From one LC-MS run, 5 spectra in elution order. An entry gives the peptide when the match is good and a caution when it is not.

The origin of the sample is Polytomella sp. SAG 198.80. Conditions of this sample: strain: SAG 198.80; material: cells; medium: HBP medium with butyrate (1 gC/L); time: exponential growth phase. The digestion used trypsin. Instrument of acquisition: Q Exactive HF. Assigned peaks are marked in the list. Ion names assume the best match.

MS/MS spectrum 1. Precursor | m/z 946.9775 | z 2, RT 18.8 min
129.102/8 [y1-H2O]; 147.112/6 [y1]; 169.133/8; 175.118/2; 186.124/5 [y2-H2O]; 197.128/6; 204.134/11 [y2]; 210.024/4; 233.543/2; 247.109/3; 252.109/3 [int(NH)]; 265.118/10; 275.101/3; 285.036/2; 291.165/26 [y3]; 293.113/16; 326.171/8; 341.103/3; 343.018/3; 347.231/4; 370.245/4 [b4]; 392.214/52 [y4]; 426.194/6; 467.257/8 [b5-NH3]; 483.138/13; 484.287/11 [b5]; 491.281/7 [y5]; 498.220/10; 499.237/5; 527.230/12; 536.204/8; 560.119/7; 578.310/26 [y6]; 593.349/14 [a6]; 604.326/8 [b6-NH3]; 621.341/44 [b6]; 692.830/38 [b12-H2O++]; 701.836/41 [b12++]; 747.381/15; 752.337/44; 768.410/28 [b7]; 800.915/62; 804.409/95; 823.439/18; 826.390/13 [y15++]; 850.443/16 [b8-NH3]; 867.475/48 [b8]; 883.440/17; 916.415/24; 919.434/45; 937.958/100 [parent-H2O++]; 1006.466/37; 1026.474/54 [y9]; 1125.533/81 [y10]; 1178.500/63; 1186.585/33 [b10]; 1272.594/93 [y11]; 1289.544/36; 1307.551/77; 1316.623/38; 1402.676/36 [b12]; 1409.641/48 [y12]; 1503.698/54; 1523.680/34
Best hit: KLGANHFVTW[+31.9898]ESVTSGK (confidence 0.85)
Precursor error: -1.3 ppm | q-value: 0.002 | Precursor neutral mass: 1891.940 Da

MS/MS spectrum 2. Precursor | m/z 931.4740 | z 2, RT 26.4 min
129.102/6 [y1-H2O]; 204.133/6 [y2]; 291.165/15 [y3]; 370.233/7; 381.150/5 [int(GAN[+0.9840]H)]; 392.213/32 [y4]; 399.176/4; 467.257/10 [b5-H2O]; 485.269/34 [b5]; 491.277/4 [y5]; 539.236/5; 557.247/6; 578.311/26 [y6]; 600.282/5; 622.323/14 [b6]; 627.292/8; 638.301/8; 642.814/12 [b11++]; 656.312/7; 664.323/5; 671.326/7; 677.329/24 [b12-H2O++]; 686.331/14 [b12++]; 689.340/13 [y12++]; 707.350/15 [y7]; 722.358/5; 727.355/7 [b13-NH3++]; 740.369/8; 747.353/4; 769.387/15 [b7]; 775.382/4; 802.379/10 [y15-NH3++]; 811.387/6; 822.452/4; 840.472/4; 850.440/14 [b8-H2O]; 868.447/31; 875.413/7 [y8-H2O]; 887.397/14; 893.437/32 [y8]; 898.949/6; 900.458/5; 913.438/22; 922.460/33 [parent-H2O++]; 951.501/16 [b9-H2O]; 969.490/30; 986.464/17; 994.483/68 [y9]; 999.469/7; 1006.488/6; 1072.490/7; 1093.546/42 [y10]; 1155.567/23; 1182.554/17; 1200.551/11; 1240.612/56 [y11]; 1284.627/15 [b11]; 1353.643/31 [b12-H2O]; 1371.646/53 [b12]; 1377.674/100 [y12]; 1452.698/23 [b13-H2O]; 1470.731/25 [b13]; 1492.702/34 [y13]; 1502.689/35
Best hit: KLGAN[+0.9840]HFVTWESVTSGK (confidence 0.98)
Precursor error: -1.9 ppm | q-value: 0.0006 | Precursor neutral mass: 1860.933 Da

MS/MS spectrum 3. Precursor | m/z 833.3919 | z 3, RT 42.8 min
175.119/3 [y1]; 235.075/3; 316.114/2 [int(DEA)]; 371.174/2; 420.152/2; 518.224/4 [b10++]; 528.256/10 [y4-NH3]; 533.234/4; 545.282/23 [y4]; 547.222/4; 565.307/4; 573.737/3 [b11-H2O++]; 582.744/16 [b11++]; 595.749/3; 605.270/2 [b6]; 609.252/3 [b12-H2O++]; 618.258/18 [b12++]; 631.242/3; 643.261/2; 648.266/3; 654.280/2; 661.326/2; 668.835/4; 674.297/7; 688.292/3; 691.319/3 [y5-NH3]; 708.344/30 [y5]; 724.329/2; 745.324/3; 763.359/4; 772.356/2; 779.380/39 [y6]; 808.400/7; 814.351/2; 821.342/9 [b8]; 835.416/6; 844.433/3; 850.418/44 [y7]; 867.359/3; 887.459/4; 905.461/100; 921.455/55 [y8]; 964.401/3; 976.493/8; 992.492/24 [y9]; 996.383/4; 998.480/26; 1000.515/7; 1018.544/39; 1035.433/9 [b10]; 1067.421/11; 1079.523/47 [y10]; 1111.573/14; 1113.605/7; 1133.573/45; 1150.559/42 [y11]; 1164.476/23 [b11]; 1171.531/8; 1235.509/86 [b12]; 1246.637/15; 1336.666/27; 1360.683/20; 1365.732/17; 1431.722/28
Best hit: APHSPDSEVDEAIASAAAAYPAW[+15.9949]R (confidence 0.70); alternatively APHSPDSEVDEAIASAAAAYP[+15.9949]AWR (confidence 0.05)
Too few site-determining ions to place the modification firmly.
Precursor neutral mass: 2497.154 Da

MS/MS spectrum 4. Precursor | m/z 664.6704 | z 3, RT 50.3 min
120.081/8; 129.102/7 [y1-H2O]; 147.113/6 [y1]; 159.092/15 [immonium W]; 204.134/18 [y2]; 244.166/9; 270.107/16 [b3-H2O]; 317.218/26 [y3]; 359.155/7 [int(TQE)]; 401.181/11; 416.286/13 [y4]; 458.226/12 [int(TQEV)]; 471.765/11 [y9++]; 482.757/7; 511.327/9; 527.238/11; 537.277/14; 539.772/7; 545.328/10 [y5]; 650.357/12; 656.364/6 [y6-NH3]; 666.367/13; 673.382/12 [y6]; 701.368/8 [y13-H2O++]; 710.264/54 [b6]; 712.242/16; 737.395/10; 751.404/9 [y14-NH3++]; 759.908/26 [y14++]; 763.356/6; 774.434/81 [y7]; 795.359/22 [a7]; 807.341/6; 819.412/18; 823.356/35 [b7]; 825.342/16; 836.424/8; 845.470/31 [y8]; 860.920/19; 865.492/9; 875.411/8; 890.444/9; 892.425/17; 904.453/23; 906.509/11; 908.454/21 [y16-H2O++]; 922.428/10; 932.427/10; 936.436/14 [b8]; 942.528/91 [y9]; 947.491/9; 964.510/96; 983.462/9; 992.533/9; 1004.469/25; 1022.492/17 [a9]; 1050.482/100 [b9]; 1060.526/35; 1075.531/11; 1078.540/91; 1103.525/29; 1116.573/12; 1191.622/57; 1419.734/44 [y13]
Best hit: ASEWVDIINPATQEVLGK plus a sodium ion in place of a proton (+21.982 Da), site not determined (confidence 0.90)
Precursor neutral mass: 1990.989 Da

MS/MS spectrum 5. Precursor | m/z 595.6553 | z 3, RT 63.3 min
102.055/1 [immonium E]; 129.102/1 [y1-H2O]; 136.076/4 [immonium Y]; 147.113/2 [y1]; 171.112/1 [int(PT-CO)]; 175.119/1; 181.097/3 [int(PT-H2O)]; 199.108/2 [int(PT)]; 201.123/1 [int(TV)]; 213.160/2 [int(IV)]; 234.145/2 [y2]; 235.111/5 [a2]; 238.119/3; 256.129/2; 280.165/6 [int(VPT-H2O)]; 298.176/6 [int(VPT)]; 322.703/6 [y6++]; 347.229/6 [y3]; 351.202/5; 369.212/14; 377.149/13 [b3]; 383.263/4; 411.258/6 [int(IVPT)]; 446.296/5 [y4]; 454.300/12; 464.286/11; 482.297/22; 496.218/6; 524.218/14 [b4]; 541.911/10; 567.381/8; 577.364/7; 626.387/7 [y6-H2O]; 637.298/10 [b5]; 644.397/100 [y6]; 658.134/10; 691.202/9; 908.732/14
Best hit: M[+31.9898]VNFLYEIVPTVLSK (confidence 0.90)
Precursor error: +0.6 ppm | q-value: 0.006 | Precursor neutral mass: 1783.944 Da